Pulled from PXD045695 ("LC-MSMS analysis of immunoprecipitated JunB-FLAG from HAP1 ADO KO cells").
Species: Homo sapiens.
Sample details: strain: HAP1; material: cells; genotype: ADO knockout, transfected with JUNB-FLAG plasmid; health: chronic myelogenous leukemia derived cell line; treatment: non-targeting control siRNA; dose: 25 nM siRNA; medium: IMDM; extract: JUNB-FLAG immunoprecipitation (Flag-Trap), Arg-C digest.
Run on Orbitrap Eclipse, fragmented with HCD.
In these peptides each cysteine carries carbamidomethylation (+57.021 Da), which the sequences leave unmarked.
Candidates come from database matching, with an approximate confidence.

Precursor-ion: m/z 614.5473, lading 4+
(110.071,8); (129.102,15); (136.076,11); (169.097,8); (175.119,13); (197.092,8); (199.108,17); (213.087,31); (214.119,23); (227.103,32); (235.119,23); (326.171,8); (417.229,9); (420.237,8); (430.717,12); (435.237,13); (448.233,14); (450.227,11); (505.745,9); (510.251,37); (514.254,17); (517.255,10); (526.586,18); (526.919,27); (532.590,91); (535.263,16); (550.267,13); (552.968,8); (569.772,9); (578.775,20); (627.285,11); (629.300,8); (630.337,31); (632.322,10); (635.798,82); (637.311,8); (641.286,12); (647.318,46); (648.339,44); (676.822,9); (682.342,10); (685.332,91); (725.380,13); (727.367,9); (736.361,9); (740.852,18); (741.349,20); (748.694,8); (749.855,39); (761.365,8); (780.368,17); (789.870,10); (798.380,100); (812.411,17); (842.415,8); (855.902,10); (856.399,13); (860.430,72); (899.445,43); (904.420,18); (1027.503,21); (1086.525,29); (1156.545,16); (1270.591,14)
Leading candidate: VNPHSLPDPEVNEQSSSKGMFR - 0.99
Molecular formula: C104H163N31O36S | Monoisotopic mass: 2454.1598 Da | Precursor mass error: +0.1 ppm | Bond coverage: 16 of 21 | Protein match: Ribonucleases P/MRP protein subunit POP1 (POP1, Q99575) | Position in protein: 61-82 | Protein's organism: Homo sapiens | Precursor neutral mass: 2454.160 Da
What each peak is: 175.119 -> y1, 510.251 -> y4, 725.380 -> y6, 812.411 -> y7, 899.445 -> y8, 450.227 -> y8 2+, 1027.503 -> y9, 514.254 -> y9 2+, 1156.545 -> y10, 578.775 -> y10 2+, 1270.591 -> y11, 635.798 -> y11 2+, 685.332 -> y12 2+, 749.855 -> y13 2+, 798.380 -> y14 2+, 532.590 -> y14 3+, 855.902 -> y15 2+, 904.420 -> y16 2+, 214.119 -> b2, 448.233 -> b4, 535.263 -> b5, 860.430 -> b8, 430.717 -> b8 2+, 1086.525 -> b10, 505.745 -> y9-NH3 2+, 569.772 -> y10-H2O 2+, 627.285 -> y11-NH3 2+, 676.822 -> y12-NH3 2+, 740.852 -> y13-H2O 2+, 741.349 -> y13-NH3 2+, 789.870 -> y14-NH3 2+, 197.092 -> b2-NH3, 517.255 -> b5-H2O, 630.337 -> b6-H2O, 842.415 -> b8-H2O, 420.237 -> a4, 199.108 -> internal-PE-CO, 213.087 -> internal-PD, 227.103 -> internal-PE, 235.119 -> internal-PH, 326.171 -> internal-LPD, 435.237 -> internal-PHSL, 647.318 -> internal-PHSLPD, 110.071 -> imm(H), 856.399 -> y15 2+ M+1